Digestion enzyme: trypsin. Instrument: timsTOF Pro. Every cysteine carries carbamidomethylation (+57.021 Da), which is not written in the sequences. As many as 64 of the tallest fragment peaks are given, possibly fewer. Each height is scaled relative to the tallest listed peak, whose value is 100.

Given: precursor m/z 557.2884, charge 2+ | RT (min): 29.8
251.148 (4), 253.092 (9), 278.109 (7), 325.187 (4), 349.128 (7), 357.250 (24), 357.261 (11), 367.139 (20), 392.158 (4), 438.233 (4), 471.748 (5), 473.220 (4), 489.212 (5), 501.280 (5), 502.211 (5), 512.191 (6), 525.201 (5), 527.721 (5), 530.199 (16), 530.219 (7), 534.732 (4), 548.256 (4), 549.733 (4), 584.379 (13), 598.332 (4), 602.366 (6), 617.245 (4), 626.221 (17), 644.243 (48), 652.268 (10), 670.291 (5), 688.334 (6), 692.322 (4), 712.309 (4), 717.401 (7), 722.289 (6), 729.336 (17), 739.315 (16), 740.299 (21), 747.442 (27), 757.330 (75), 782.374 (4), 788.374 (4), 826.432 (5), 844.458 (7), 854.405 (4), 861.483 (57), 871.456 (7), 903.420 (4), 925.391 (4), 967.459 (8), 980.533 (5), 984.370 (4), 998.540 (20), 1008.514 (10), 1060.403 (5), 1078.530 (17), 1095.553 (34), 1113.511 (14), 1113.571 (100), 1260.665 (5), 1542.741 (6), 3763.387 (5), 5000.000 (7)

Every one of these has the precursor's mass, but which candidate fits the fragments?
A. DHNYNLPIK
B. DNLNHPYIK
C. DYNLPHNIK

A, peptide DHNYNLPIK. Count of matched b and y ions: 11 for A, 2 for B and 2 for C.

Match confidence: 0.99
Peak labels: 253.092 b2; 325.187 NLP internal; 349.128 b3-H2O; 357.250 y3; 367.139 b3; 392.158 NYN internal; 512.191 b4-H2O; 530.199 b4; 584.379 y5; 644.243 b5; 729.336 a6; 739.315 b6-H2O; 740.299 b6-NH3; 747.442 y6; 757.330 b6; 844.458 y7-NH3; 861.483 y7; 967.459 b8; 998.540 y8; 1113.571 p